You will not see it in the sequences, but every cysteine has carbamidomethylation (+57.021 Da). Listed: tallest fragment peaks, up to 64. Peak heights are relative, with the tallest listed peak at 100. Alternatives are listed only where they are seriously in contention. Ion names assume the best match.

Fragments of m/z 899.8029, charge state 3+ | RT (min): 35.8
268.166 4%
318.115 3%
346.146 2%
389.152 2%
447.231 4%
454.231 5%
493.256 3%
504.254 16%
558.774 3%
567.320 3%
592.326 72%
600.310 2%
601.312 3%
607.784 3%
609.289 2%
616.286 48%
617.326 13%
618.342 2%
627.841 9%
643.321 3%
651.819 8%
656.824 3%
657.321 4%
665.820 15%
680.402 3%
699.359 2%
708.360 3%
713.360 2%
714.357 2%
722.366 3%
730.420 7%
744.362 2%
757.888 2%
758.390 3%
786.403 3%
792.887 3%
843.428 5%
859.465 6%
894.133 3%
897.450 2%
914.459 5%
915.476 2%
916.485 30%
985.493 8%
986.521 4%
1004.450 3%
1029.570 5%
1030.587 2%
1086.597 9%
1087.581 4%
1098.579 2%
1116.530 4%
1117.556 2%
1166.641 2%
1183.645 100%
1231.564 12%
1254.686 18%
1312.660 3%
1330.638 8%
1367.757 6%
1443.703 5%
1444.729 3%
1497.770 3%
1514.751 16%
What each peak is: 268.17: PGI internal, 318.12: AMD internal, 346.15: MDV internal, 389.15: AAMD internal, 447.23: y4, 454.23: PGIGE internal, 493.26: b10++, 504.25: y5, 558.77: b11++, 592.33: y12++, 600.31: y6-NH3, 616.29: b12++, 617.33: y6, 627.84: y13++, 656.82: b13-H2O++, 657.32: b13-H2O++ M+1, 665.82: b13++, 713.36: b14-H2O++, 722.37: b14++, 730.42: y7, 744.36: b7, 757.89: b15++, 758.39: b15++ M+1, 843.43: b8, 859.47: y8, 894.13: p-NH3+++, 914.46: b9, 916.49: y9, 985.49: b10, 1029.57: y10, 1086.60: y11, 1116.53: b11, 1117.56: b23-NH3++, 1183.65: y12, 1231.56: b12, 1254.69: y13, 1330.64: b13, 1367.76: y14, 1443.70: b14, 1514.75: b15
Sequence: LNDDGKTVAAMDVLAPGIGEIIGGSQR, probability 50% or INDDGKTVAAMDVLAPGIGEIIGGSQR, probability 50%
Leucine and isoleucine cannot be told apart here.

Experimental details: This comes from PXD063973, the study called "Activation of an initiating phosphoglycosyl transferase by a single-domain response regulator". Species: Myxococcus xanthus DK 1622. Experimental condition: strain: DK1622 background; material: cells. The peptides result from digestion with trypsin. Mass spectrometer Orbitrap Exploris 480, fragmentation HCD.